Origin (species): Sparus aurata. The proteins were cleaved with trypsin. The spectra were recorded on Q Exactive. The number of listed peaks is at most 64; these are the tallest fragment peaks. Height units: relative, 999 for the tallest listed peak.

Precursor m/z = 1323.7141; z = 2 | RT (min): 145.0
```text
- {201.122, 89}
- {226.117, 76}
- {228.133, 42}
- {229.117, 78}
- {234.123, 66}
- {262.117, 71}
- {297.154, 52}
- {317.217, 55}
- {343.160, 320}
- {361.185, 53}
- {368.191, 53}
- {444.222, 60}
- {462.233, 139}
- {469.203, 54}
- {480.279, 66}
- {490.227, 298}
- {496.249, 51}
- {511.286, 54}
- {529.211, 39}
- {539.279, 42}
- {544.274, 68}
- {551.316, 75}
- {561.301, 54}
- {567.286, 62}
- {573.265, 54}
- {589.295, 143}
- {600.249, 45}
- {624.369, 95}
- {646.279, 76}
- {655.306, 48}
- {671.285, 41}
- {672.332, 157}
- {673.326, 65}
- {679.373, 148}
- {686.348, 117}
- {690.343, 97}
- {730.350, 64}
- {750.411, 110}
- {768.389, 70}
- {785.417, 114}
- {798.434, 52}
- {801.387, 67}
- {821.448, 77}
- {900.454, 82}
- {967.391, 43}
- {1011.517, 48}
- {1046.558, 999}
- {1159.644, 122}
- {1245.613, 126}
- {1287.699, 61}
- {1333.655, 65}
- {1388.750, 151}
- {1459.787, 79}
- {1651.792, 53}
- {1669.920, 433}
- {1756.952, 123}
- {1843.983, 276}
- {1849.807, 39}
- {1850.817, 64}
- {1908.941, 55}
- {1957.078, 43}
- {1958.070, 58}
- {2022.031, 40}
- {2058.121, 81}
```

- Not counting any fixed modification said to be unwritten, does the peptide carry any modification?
  No, none to report.

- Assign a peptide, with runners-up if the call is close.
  {"DLNFVTISSPLATQIPQAAGAAYAVK": "99%"}

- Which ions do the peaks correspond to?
  y11+ at 1046.558 | y17+ at 1669.920 | b3+ at 343.160 | b4+ at 490.227 | y19+ at 1843.983 | b6-H2O+ at 672.332 | y14+ at 1388.750 | y7+ at 679.373 | b5+ at 589.295 | a4+ at 462.233 | y18+ at 1756.952 | y12+ at 1159.644 | b7-H2O+ at 785.417 | y8+ at 750.411 | b6+ at 690.343 | internal PLATQI at 624.369 | a2+ at 201.122 | y21+ at 2058.121 | y15+ at 1459.787 | b2+ at 229.117 | y9+ at 821.448 | internal PQ at 226.117 | y5+ at 551.316 | internal NF at 262.117 | y4+ at 480.279 | internal NF-CO at 234.123 | y13+ at 1287.699 | y20+ 13C at 1958.070 | y3+ at 317.217 | a5+ at 561.301 | internal PLATQ at 511.286 | internal PQAA at 368.191 | internal NFV at 361.185 | internal PQA at 297.154 | internal PQAAGA at 496.249 | y20+ at 1957.078 | internal LN at 228.133

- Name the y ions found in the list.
  y3, y4, y5, y7, y8, y9, y11, y12, y13, y14, y15, y17, y18, y19, y20 and y21.

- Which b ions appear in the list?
  b2, b3, b4, b5 and b6.

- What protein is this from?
  2-oxoisovalerate dehydrogenase subunit alpha (BCKDHA, A0A671XLX9), residues 200 to 225.

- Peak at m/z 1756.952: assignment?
  The peak at m/z 1756.952 belongs to y18+, i.e. the last 18 residues (SPLATQIPQAAGAAYAVK), charge 1+.